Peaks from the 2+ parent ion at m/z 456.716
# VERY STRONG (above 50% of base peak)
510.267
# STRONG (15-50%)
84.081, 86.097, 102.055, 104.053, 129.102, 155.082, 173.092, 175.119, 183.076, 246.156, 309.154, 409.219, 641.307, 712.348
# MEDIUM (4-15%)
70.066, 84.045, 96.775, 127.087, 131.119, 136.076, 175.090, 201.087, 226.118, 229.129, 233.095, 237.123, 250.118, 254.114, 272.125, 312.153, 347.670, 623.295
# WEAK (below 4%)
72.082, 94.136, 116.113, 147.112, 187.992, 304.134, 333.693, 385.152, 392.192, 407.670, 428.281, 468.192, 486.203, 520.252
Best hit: EAAMTYAR, probability 0.99
Modified residues: none
Elemental formula: C38H61N11O13S
Intensity explained: 68%
Bonds covered: 7 of 7
Protein: Uncharacterized oxidoreductase YciK (yciK, P31808)
Residues: 27-34
Species: Escherichia coli
Order not shown by the fragments: none
Peak assignments:
175.119 y1
246.156 y2
409.219 y3
510.267 y4
641.307 y5
712.348 y6
392.192 y7++
201.087 b2
272.125 b3
229.129 y2-NH3
623.295 y5-H2O
312.153 y5-H2O++
347.670 y6-H2O++
183.076 b2-H2O
254.114 b3-H2O
385.152 b4-H2O
486.203 b5-H2O
102.055 a1
173.092 a2
233.095 int. MT
304.134 int. AMT
84.045 imm(E-H2O)
104.053 imm(M)
136.076 imm(Y)

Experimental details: Organisms in this study: Escherichia coli and Bacillus subtilis subsp. subtilis 6051-HGW. The sample: strain: K12; material: cells; medium: M9 minimal medium with glucose; treatment: glucose-2-13C labeling; dose: 0% 13C2 glucose (natural abundance). Digestion protease: trypsin. Recorded with HCD fragmentation (instrument: Q Exactive Plus).